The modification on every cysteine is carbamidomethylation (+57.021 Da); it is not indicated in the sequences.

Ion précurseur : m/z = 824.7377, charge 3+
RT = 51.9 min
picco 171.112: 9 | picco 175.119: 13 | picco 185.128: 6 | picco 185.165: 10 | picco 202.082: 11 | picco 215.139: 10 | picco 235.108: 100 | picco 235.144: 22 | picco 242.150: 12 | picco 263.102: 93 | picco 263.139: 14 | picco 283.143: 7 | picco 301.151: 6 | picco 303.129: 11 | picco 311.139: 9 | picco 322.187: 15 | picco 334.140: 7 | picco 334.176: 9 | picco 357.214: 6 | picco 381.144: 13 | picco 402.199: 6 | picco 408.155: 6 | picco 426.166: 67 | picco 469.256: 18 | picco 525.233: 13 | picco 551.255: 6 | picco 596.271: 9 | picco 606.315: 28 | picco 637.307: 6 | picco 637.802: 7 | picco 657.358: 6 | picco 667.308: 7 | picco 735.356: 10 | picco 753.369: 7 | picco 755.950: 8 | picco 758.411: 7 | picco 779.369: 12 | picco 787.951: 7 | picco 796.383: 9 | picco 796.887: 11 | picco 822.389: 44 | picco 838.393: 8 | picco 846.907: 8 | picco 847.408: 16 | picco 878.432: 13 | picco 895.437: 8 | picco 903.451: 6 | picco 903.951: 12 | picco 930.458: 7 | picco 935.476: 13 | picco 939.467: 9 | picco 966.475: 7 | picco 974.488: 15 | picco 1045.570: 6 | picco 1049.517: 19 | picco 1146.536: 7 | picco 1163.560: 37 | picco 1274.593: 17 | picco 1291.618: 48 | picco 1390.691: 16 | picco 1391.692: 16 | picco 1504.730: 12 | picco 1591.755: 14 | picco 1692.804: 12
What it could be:
#1 DFYVAALTSNVQNNLSEHFFR | firm
Modified residues: none | Formula: C112H162N30O34 | Theoretical neutral mass: 2471.1870 Da | Error: +1.7 ppm | Backbone bonds with an ion: 19 of 20 | Protein: Regulatory protein TetR (Cthe_2667, A3DIT7) | Species: Acetivibrio thermocellus
Peak labels: 235.108 (a2) | 263.102 (b2) | 426.166 (b3) | 1291.618 (y10) | 822.389 (y6) | 1163.560 (y9) | 606.315 (y4) | 235.144 (internal-YV-CO) | 1049.517 (y8) | 469.256 (y3) | 1274.593 (y10-NH3) | 1391.692 (y11 iso1) | 847.408 (y14++ iso1) | 1390.691 (y11) | 322.187 (y2) | 974.488 (y17++) | 1591.755 (y13) | 263.139 (internal-YV) | 525.233 (b4) | 175.119 (y1) | 935.476 (y7) | 903.951 (y15++ iso1) | 242.150 (internal-VAA) | 1692.804 (y14) | 1504.730 (y12) | 303.129 (internal-TSN) | 202.082 (internal-SN) | 796.887 (y13++ iso1) | 735.356 (y5) | 215.139 (internal-LT) | 796.383 (y13++) | 334.176 (internal-YVA) | 596.271 (b5) | 311.139 (internal-FY) | 171.112 (internal-VA) | 846.907 (y14++) | 838.393 (y14-NH3++) | 667.308 (b6) | 283.143 (internal-FY-CO) | 930.458 (y16-NH3++) | 637.802 (y10-NH3++) | 1146.536 (y9-NH3) | 402.199 (internal-TSNV) | 637.307 (y10-H2O++) | 357.214 (internal-AALT) | 301.151 (internal-SNV) | 903.451 (y15++) | 185.128 (internal-AL) | 408.155 (b3-H2O)

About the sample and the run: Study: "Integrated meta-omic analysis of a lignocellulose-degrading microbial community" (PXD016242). Conditions of this sample: organism: SEM1b microbial consortium (Ruminiclostridium thermocellum, Coprothermobacter proteolyticus, Methanothermobacter thermautotrophicus and others); material: cells from culture; medium: spruce cellulose medium; time: 13 h. Digestion was done with trypsin. Spectra from Q Exactive, fragmentation method HCD.